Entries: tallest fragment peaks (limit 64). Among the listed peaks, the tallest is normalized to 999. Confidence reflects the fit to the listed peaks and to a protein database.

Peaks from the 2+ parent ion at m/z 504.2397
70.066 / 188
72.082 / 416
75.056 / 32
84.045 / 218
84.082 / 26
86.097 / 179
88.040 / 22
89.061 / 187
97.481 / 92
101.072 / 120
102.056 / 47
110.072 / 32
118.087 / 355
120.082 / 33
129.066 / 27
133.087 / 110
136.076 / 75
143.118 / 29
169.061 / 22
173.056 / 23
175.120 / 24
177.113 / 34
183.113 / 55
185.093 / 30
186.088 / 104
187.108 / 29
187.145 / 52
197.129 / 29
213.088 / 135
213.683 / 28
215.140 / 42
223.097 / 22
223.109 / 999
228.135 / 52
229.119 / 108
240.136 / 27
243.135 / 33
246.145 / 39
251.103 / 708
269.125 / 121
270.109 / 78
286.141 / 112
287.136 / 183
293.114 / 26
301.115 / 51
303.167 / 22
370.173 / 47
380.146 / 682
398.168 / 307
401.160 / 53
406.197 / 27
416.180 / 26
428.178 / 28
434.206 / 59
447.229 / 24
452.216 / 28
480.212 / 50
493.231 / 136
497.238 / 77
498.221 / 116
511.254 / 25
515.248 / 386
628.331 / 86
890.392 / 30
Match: SYELPDGQV - confident
Chemical formula: C44H66N10O17 | Calculated monoisotopic mass: 1006.4607 Da | Precursor error: +4.1 ppm | Matched intensity: 80% | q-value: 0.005 | Measured neutral mass: 1006.465 Da | Specificity: one end was not made by the enzyme
Fragment matches: 118.087 y1; 246.145 y2; 303.167 y3; 515.248 y5; 628.331 y6; 251.103 b2; 380.146 b3; 493.231 b4; 890.392 b8; 228.135 y2-H2O; 229.119 y2-NH3; 286.141 y3-NH3; 497.238 y5-H2O; 498.221 y5-NH3; 223.109 a2; 173.056 internal DG; 185.093 internal PD-CO; 186.088 internal GQ; 213.088 internal PD; 215.140 internal EL-CO; 243.135 internal EL; 270.109 internal PDG; 293.114 internal YE; 301.115 internal DGQ; 398.168 internal PDGQ; 406.197 internal YEL; 70.066 imm(P); 72.082 imm(V); 84.045 imm(E-H2O); 86.097 imm(L/I); 88.040 imm(D); 101.072 imm(Q); 102.056 imm(E); 136.076 imm(Y)

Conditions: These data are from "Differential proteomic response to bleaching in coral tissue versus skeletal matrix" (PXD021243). The sample: organism: Montipora capitata; material: skeletal matrix; treatment: non-bleached. Digestion of the proteins employed trypsin. Acquired on Q Exactive with HCD.